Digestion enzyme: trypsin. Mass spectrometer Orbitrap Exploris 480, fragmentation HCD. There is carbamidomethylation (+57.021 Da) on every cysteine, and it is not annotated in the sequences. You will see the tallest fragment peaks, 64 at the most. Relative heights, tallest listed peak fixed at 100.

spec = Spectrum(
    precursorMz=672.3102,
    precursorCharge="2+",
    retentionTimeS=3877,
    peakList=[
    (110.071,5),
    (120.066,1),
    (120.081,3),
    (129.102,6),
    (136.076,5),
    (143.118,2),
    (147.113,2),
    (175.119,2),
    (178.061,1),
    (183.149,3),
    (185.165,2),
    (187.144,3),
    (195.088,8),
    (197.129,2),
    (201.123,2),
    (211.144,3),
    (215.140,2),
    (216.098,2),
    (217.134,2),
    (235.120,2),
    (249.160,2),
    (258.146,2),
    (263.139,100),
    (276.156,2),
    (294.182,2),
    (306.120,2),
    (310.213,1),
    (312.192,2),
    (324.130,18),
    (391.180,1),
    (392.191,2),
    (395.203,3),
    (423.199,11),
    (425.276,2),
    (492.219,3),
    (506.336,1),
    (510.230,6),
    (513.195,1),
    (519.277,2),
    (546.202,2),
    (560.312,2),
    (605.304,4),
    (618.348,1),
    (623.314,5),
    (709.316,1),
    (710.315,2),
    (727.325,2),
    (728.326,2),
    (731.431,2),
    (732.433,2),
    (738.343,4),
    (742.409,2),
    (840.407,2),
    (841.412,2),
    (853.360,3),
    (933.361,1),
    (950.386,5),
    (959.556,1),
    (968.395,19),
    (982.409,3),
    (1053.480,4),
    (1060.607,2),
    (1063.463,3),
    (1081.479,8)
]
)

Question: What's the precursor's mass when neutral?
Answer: Take the m/z, subtract 1.00728, multiply what remains by 2, and you get 1342.606 Da.

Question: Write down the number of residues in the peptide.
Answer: The peptide has 12 residues.

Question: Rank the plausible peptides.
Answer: GHEVSLDDDIPF (confidence 99%)

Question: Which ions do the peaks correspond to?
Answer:
y2+: 263.139
b2+: 195.088
b3+: 324.130
b4+: 423.199
b5+: 510.230
b6+: 623.314
b7+: 738.343
b8+: 853.360
b9+: 968.395
b10+: 1081.479
b3-H2O+: 306.120
b5-H2O+: 492.219
b6-H2O+: 605.304
b9-H2O+: 950.386
b10-H2O+: 1063.463
a4+: 395.203
a10+: 1053.480
int(IP-CO): 183.149
int(SL): 201.123
int(IP): 211.144
imm(H): 110.071
imm(F): 120.081